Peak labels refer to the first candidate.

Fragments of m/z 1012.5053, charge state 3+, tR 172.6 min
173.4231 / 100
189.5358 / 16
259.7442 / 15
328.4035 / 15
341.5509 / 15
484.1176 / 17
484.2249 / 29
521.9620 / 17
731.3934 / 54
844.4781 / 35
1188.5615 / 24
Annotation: 731.39 (y7), 844.48 (y8), 1188.56 (b11)
Leading candidate: AIADELGM[+15.9949]ELEIEDIAFDSIIPELTSGK
Confidence: 0.30
Next best: AIADELGM[+15.9949]ELEIEDIAFDSIIPEITSGK - 0.30
The I/L forms fit the peaks equally well.

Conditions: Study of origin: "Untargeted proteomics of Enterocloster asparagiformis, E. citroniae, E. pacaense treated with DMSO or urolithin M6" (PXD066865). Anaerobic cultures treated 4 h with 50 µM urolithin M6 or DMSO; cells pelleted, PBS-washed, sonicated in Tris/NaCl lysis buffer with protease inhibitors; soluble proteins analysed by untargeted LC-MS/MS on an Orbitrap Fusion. Sample details: material: cell lysate; treatment: vehicle (DMSO); time: 4 h. Enzymatic digestion was performed using trypsin. The mass spectrometer used for acquisition was Orbitrap Fusion.